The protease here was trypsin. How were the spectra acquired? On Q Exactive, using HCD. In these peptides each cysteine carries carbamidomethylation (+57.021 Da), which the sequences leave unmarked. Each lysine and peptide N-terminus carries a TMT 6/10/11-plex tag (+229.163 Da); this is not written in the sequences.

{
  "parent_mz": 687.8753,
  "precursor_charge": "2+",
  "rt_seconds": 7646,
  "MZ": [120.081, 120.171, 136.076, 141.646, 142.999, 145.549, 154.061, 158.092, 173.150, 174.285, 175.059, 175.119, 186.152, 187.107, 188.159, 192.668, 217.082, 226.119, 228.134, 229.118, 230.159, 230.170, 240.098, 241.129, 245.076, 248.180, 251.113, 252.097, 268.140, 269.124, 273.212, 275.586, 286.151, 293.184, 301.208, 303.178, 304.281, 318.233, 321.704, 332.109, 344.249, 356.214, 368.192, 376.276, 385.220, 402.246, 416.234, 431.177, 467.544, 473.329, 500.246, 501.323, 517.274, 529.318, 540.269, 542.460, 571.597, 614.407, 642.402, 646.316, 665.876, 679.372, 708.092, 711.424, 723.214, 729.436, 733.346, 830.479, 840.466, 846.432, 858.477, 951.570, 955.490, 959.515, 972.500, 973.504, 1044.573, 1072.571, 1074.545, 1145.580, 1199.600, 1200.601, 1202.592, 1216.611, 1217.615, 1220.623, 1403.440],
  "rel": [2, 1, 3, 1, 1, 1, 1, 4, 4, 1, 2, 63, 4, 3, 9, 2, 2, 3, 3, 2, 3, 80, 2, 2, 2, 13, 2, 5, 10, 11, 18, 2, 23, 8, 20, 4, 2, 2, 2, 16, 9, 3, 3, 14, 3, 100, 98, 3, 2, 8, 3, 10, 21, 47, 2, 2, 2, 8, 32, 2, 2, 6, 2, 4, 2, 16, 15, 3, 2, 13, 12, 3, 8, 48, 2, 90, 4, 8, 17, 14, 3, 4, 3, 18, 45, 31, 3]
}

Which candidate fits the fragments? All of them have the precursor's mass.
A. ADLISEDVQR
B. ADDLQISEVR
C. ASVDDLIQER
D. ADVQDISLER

A: ADLISEDVQR. The matched b and y ions number 17 for A, 5 for B, 3 for C and 5 for D.

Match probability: 0.99
Annotation: 175.119 -> y1; 303.178 -> y2; 402.246 -> y3; 517.274 -> y4; 646.316 -> y5; 733.346 -> y6; 846.432 -> y7; 959.515 -> y8; 1074.545 -> y9; 301.208 -> b1; 416.234 -> b2; 529.318 -> b3; 642.402 -> b4; 729.436 -> b5; 858.477 -> b6; 973.504 -> b7; 1072.571 -> b8; 158.092 -> y1-NH3; 286.151 -> y2-NH3; 385.220 -> y3-NH3; 500.246 -> y4-NH3; 711.424 -> b5-H2O; 840.466 -> b6-H2O; 955.490 -> b7-H2O; 273.212 -> a1; 501.323 -> a3; 614.407 -> a4; 830.479 -> a6; 1044.573 -> a8; 217.082 -> internal-SE; 228.134 -> internal-VQ; 229.118 -> internal-DL; 245.076 -> internal-ED; 332.109 -> internal-SED; 431.177 -> internal-SEDV; 230.170 -> cleaved tag